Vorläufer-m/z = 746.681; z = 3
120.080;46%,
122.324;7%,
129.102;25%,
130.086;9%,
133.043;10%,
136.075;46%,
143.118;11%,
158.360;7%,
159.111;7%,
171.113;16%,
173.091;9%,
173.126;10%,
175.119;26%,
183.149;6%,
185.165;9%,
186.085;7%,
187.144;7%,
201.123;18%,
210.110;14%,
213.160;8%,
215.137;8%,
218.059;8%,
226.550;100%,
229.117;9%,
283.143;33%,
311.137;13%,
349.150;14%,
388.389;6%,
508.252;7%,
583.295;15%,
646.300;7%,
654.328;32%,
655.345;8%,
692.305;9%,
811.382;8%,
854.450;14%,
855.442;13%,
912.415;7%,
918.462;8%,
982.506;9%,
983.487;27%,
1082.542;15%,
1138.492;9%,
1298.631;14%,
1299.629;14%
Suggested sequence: FYAGC(cam)QNVDTVESIAAEHAR
Confidence in the match: leaning
Next best: FYAGC(cam)QNVDTVESLAAEHAR (doubtful)
Precursor neutral mass: 2237.021 Da
Ions assigned for the leading candidate: [(175.119, "y1"), (583.295, "y5"), (654.328, "y6"), (854.450, "y8"), (983.487, "y9"), (1082.542, "y10"), (1298.631, "y12"), (311.137, "b2"), (283.143, "a2"), (120.080, "imm(F)"), (133.043, "imm(C(cam))"), (136.075, "imm(Y)"), (1299.629, "y12 isotope")]

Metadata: Conditions of this sample: material: tomb wall material. Enzymatic digestion was performed using trypsin. Instrument used: Orbitrap Exploris 480. Fragmentation used: HCD.